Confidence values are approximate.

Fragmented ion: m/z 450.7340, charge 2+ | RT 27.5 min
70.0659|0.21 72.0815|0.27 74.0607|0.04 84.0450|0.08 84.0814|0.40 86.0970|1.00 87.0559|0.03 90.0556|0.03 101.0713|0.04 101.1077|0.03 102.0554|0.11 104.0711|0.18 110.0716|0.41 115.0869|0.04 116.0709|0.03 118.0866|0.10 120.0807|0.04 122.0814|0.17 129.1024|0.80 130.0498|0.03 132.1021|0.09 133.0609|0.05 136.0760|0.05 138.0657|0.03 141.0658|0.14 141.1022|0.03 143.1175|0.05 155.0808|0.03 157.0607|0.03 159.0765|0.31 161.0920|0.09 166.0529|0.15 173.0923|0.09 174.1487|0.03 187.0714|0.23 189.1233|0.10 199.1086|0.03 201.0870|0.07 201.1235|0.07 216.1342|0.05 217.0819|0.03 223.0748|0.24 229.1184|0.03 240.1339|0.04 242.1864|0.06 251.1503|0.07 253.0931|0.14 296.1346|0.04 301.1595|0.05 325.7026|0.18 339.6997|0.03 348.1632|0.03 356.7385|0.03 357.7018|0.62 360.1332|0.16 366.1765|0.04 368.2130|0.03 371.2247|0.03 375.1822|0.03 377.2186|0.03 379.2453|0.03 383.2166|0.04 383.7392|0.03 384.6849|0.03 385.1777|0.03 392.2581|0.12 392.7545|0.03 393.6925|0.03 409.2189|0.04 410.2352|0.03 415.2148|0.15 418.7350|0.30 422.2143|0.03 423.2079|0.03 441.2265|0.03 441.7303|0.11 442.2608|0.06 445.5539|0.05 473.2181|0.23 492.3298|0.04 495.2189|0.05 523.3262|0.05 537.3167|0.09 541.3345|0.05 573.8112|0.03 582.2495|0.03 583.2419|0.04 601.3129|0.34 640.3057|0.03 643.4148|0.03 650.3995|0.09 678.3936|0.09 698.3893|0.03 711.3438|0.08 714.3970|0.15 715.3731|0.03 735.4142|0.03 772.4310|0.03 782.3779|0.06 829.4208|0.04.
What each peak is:
| m/z | ion |
|---|---|
| 84.08 | imm. K-NH3 |
| 86.10 | imm. L/I |
| 101.11 | imm. K |
| 102.06 | y1-CH4SO |
| 110.07 | imm. H |
| 159.08 | a2 |
| 166.05 | y1 |
| 187.07 | b2 |
| 201.12 | internal DI-CO |
| 223.07 | y2 |
| 229.12 | internal DI |
| 242.19 | internal IK |
| 251.15 | internal IH |
| 296.13 | y3-CH4SO |
| 301.16 | y5 2+ |
| 325.70 | y6-CH4SO 2+ |
| 339.70 | b6 2+ |
| 357.70 | y6 2+ |
| 360.13 | y3 |
| 368.21 | b7 2+ |
| 379.25 | internal KIH |
| 383.22 | y7-CH4SO 2+ |
| 409.22 | y4-CH4SO |
| 410.24 | b4-H2O |
| 415.21 | y7 2+ |
| 418.74 | precursor-CH4SO 2+ |
| 441.73 | precursor-H2O 2+ |
| 473.22 | y4 |
| 492.33 | internal IKIH |
| 523.33 | b5-H2O |
| 537.32 | y5-CH4SO |
| 541.33 | b5 |
| 601.31 | y5 |
| 650.40 | a6 |
| 678.39 | b6 |
| 714.40 | y6 |
| 735.41 | b7 |
| 829.42 | y7 |
Proposed sequence: ADIKIHGM(ox), probability 99%
Modifications: oxidation on M8
Molecular formula: C38H65N11O12S
Theoretical neutral mass: 899.4535 Da
Bonds covered: 7 of 7
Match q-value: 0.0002
Protein's organism: Homo sapiens
Order taken from the database: none

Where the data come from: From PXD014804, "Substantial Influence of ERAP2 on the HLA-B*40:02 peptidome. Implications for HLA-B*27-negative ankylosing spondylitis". Source organism: Homo sapiens. Sample details: strain: HMy2.C1R transfected with HLA-B*40:02; material: B lymphoblastoid cells; extract: HLA class I-bound peptides (W6/32 immunoaffinity, acid elution). The peptides under study were measured in the absence of a protease digestion step. Instrument: Q Exactive; fragmentation: HCD.